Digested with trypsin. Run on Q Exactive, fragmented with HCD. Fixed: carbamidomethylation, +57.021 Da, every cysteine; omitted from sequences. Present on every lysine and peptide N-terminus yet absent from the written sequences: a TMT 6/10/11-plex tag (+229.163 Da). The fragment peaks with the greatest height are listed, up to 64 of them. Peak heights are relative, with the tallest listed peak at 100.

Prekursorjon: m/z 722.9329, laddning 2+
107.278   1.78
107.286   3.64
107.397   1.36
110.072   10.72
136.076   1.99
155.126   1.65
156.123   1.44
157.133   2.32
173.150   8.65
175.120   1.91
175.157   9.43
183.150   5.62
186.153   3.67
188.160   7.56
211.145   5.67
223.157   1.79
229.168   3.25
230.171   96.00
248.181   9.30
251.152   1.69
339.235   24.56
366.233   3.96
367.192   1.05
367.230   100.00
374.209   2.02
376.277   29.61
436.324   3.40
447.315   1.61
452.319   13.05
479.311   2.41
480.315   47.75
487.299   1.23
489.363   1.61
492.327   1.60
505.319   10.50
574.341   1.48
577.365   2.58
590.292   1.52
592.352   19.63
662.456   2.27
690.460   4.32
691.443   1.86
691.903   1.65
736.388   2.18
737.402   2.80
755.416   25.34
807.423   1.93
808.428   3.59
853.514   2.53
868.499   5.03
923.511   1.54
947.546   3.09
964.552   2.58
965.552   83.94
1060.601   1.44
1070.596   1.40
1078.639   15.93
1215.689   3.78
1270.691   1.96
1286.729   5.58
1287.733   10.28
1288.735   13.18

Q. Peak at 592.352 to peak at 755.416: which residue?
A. The separation is 163.064, consistent with tyrosine (Y) at residue mass 163.063.

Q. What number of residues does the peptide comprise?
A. Residue count: 8.

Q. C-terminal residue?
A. The residue is lysine (K).

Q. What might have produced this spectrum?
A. HLPIYSEK
Confidence in the match: 99%

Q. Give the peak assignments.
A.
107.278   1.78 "unknown"
107.286   3.64 "unknown"
107.397   1.36 "unknown"
110.072   10.72 "H immonium"
136.076   1.99 "Y immonium"
155.126   1.65 "unknown"
156.123   1.44 "unknown"
157.133   2.32 "unknown"
173.150   8.65 "unknown"
175.120   1.91 "unknown"
175.157   9.43 "unknown"
183.150   5.62 "LP-CO internal"
186.153   3.67 "unknown"
188.160   7.56 "unknown"
211.145   5.67 "LP internal"
223.157   1.79 "unknown"
229.168   3.25 "unknown"
230.171   96.00 "cleaved tag"
248.181   9.30 "unknown"
251.152   1.69 "unknown"
339.235   24.56 "a1"
366.233   3.96 "unknown"
367.192   1.05 "unknown"
367.230   100.00 "b1"
374.209   2.02 "PIY internal"
376.277   29.61 "y1"
436.324   3.40 "unknown"
447.315   1.61 "unknown"
452.319   13.05 "a2"
479.311   2.41 "unknown"
480.315   47.75 "b2"
487.299   1.23 "unknown"
489.363   1.61 "unknown"
492.327   1.60 "unknown"
505.319   10.50 "y2"
574.341   1.48 "y3-H2O"
577.365   2.58 "b3"
590.292   1.52 "unknown"
592.352   19.63 "y3"
662.456   2.27 "unknown"
690.460   4.32 "unknown"
691.443   1.86 "unknown"
691.903   1.65 "unknown"
736.388   2.18 "unknown"
737.402   2.80 "y4-H2O"
755.416   25.34 "y4"
807.423   1.93 "unknown"
808.428   3.59 "unknown"
853.514   2.53 "b5"
868.499   5.03 "y5"
923.511   1.54 "unknown"
947.546   3.09 "y6-H2O"
964.552   2.58 "unknown"
965.552   83.94 "y6"
1060.601   1.44 "unknown"
1070.596   1.40 "unknown"
1078.639   15.93 "y7"
1215.689   3.78 "unknown"
1270.691   1.96 "unknown"
1286.729   5.58 "unknown"
1287.733   10.28 "unknown"
1288.735   13.18 "unknown"

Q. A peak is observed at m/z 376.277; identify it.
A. m/z: 376.277 | Ion: y1 | Description: the last residue (K), charge 1+